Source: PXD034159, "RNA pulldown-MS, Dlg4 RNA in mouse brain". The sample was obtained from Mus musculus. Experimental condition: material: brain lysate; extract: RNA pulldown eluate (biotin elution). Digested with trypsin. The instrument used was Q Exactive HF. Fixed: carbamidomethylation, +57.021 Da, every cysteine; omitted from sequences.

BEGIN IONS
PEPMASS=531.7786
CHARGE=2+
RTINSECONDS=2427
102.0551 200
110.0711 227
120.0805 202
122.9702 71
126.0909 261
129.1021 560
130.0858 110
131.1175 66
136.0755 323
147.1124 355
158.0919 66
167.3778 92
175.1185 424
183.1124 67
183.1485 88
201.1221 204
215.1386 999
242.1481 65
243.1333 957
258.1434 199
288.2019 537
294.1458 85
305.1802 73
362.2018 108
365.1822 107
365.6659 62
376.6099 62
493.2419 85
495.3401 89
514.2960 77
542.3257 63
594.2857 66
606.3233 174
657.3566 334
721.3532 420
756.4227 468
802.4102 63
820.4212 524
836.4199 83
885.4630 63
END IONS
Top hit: LEVN[+0.9840]LQAM[+15.9949]K
Estimated probability: 0.99
Lower-ranked matches: none
Chemical formula: C45H79N11O16S
Precursor mass error: -0.0 ppm
Share of listed intensity explained: 61%
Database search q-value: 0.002
Protein: Myosin-9 (Myh9, Q8VDD5)
Location: 1558-1566
Precursor neutral mass: 1061.543 Da
Peaks accounted for: y1 at 147.1124 | y2 at 294.1458 | y3 at 365.1822 | y4 at 493.2419 | y5 at 606.3233 | y6 at 721.3532 | y7 at 820.4212 | b2 at 243.1333 | y1-H2O at 129.1021 | y1-NH3 at 130.0858 | y5-CH4SO at 542.3257 | y6-CH4SO at 657.3566 | y7-CH4SO at 756.4227 | y8-CH4SO at 885.4630 | a2 at 215.1386 | int(LQ) at 242.1481 | immonium E at 102.0551